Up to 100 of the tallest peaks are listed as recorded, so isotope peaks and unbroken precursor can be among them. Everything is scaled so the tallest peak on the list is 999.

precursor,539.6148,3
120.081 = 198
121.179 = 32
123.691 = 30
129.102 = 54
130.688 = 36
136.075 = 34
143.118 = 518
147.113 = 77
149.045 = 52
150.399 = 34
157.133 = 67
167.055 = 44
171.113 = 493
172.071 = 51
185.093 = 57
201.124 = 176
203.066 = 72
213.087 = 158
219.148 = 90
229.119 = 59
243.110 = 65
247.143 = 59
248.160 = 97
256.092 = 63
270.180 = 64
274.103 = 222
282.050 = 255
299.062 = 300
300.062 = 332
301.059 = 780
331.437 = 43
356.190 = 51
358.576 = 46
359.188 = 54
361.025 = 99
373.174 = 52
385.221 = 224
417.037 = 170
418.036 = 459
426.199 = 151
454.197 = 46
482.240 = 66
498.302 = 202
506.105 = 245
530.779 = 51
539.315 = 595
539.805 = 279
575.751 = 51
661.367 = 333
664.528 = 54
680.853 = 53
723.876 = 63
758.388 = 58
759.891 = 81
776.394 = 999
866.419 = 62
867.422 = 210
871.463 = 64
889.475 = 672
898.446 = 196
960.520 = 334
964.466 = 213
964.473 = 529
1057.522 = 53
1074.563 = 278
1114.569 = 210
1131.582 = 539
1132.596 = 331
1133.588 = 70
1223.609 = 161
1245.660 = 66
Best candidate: VASDIGNALDYLHTK
Estimated probability: 99%
Close rivals: -
Modified residues: none
Chemical formula: C71H113N19O24
Error: +1.2 ppm
Explained intensity: 47%
Bonds covered: 12 of 14
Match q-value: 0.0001
Neutral mass: 1615.823 Da
Assignments: y1 at 147.113; y2 at 248.160; y3 at 385.221; y4 at 498.302; y5 at 661.367; y6 at 776.394; y7 at 889.475; y8 at 960.520; y9 at 1074.563; y10 at 1131.582; y13(2+) at 723.876; b2 at 171.113; b4 at 373.174; y1-H2O at 129.102; y6-H2O at 758.388; y7-H2O at 871.463; y9-NH3 at 1057.522; y10-NH3 at 1114.569; a2 at 143.118; internal GN at 172.071; internal DI-CO at 201.124; internal SD at 203.066; internal DI at 229.119; internal GNA at 243.110; internal ASD-H2O at 256.092; internal ASD at 274.103; internal IGNA at 356.190; imm. Y at 136.075

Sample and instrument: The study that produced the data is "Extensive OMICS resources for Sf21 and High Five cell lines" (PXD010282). Species listed for the study: Spodoptera frugiperda and Trichoplusia ni. Cell pellets lysed by sonication in RapiGest, reduced/alkylated, TCA precipitated, LysC/trypsin digested, HLB desalted, offline high-pH RP fractionation into 10 pooled fractions; nanoLC-MS/MS DDA HCD on Orbitrap Fusion Lumos. The sample: strain: High Five; material: cells; extract: tryptic peptides, high pH reversed-phase prefractionated; method: MaxQuant Andromeda peak list, HCD FTMS. Proteins were cut into peptides with trypsin. Where isotope peaks gave a fragment's charge, it was converted to its singly charged m/z.